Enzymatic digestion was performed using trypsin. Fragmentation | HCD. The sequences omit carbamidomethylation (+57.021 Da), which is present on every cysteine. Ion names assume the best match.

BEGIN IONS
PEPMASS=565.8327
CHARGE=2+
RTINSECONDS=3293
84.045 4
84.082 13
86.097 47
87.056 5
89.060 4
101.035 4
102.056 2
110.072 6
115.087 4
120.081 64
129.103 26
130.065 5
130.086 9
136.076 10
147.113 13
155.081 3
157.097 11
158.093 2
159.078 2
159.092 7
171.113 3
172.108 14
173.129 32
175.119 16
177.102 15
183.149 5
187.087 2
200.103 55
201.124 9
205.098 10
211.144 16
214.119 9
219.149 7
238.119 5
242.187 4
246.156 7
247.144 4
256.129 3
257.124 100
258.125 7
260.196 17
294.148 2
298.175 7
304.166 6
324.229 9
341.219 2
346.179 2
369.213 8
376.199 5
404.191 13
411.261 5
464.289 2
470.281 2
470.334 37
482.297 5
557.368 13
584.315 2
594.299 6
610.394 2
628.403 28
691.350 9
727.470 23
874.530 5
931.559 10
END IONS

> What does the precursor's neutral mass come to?
Applying (m/z − 1.00728) × 2 yields 1129.651 Da.

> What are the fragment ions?
y1 (147.113) | y2 (260.196) | y4 (470.334) | y5 (557.368) | y6 (628.403) | y7 (727.470) | y9 (931.559) | b1 (101.035) | b2 (200.103) | b3 (257.124) | b4 (404.191) | y1-H2O (129.103) | y1-NH3 (130.086) | y2-H2O (242.187) | y6-H2O (610.394) | a2 (172.108) | a4 (376.199) | internal-VG (157.097) | internal-AS (159.078) | internal-VA (171.113) | internal-GF-CO (177.102) | internal-PL-CO (183.149) | internal-GF (205.098) | internal-PL (211.144) | internal-FV-CO (219.149) | internal-ASP-H2O (238.119) | internal-FV (247.144) | internal-ASP (256.129) | internal-SPL (298.175) | internal-VGF (304.166) | internal-PLL (324.229) | internal-ASPL (369.213) | internal-SPLL (411.261) | imm(K-NH3) (84.082) | imm(L/I) (86.097) | imm(F) (120.081)

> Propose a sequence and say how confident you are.
1. [Carbamyl]-GVGFVASPLLK [0.99]

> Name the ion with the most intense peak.
That's b3 at m/z 257.124, in other words the first 3 residues (GVG), charge 1+.